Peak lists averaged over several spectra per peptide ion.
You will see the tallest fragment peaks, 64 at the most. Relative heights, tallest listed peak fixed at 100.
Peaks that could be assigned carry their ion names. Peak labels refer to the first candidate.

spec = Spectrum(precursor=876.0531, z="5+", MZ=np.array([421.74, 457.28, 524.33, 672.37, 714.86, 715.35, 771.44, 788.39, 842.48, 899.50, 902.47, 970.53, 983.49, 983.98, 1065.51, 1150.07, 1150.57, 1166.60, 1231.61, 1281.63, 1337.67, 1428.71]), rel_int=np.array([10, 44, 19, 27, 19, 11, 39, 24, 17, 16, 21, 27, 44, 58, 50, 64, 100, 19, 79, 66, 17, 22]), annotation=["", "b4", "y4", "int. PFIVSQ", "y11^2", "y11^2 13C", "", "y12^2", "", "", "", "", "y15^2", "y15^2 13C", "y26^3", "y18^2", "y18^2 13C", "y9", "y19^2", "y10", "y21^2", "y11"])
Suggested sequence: VIPFIVSQVAGAFC(cam)AAALVYGLYYNLFFDFEQTHHIVR (probable, 90%)
PTMs: carbamidomethylation on C14; Calculated monoisotopic mass: 4375.2292 Da; From protein: Glycerol uptake facilitator protein (glpF, P0AER0); Organism: Escherichia coli; Order not shown by the fragments: V1-F4, I5-A12, F13-A17, L18-V19, G21-Y23, Y24-L26, F30-H34, H35-R38

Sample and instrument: The sample material stems from Escherichia coli. The method of fragmentation was HCD.